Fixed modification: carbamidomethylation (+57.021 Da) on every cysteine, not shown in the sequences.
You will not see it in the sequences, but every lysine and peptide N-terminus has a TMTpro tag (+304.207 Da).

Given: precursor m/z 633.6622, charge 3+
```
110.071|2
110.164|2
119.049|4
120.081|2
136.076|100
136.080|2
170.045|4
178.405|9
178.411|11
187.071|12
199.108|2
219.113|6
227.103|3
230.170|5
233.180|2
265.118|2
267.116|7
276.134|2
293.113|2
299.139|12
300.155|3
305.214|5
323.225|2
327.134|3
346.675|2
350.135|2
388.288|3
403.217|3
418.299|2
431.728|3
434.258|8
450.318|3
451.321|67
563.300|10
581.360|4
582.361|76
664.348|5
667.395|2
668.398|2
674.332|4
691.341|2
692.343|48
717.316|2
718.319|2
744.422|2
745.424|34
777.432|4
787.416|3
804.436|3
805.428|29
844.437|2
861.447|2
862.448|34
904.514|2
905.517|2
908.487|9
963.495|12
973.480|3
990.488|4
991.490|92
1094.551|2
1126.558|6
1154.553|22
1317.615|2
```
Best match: EEELGEYYMK
Match confidence: 99%
Mods: only the fixed ones
Monoisotopic mass: 1897.9629 Da
Error: +1.0 ppm
Explained intensity: 85%
Cleavages seen: 9 of 9
Neutral mass: 1897.965 Da
Annotation: 136.076 is Imm-Y, 187.071 is GE internal, 265.118 is EY-CO internal, 293.113 is EY internal, 299.139 is YY-CO internal, 300.155 is ELG internal, 305.214 is whole tag, 327.134 is YY internal, 350.135 is GEY internal, 403.217 is y7³⁺, 434.258 is b1, 451.321 is y1, 563.300 is b2, 582.361 is y2, 664.348 is a3, 674.332 is b3-H2O, 692.343 is b3, 745.424 is y3, 777.432 is a4, 787.416 is b4-H2O, 805.428 is b4, 844.437 is b5-H2O, 862.448 is b5, 908.487 is y4, 963.495 is a6, 973.480 is b6-H2O, 991.490 is b6, 1094.551 is y6, 1126.558 is a7, 1154.553 is b7, 1317.615 is b8

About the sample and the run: Sample species: Homo sapiens. Sample conditions: strain: HCT116; material: cell lysate; extract: soluble fraction after 48-58 °C heat gradient; multiplexed treatments: water control, O-acetyl-ADP-ribose, ADP-ribose, nicotinamide, NAD, AMP (1 mM each). Digestion protease: trypsin. Mass spectrometer: Orbitrap Fusion Lumos. Fragmentation method: HCD.